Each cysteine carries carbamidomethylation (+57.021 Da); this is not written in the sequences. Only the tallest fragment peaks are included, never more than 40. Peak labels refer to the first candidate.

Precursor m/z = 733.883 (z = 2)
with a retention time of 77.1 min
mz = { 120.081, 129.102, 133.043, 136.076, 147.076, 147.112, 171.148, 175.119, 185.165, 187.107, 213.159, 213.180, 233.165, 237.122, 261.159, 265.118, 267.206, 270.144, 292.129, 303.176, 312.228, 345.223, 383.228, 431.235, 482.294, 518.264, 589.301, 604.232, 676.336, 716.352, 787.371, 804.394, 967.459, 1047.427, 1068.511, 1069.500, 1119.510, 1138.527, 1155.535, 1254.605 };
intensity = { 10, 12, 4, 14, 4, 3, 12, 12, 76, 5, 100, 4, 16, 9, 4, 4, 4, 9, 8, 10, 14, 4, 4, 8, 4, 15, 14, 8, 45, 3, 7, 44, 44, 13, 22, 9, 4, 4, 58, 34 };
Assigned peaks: 175.119: y1, 303.176: y3, 431.235: y5, 518.264: y6, 589.301: y7, 676.336: y8, 804.394: y9, 967.459: y10, 1068.511: y11, 1155.535: y12, 1254.605: y13, 213.159: b2, 312.228: b3, 787.371: y9-NH3, 482.294: b5-H2O, 185.165: a2, 187.107: int VS, 237.122: int TY-CO, 265.118: int TY, 292.129: int YQ, 136.076: Imm-Y
Sequence: IVVSTYQSASGAGAR, 0.99
Elemental formula: C62H103N19O22 | Bonds covered: 11 of 14 | Residues the ladder does not order: I1-V2, G11-A12, G13-A14

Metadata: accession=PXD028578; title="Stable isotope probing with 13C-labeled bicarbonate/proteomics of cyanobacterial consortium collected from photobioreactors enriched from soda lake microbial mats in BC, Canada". organism=Phormidium sp. OSCR. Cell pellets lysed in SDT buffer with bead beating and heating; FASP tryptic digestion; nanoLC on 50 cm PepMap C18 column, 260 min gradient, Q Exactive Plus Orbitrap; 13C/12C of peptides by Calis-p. Conditions of this sample: material: cell pellet; treatment: 13C-bicarbonate (2% 13C); setting: stirred photobioreactor, 16:8 h light:dark. The sample was digested using trypsin. The peptide ions were fragmented by HCD.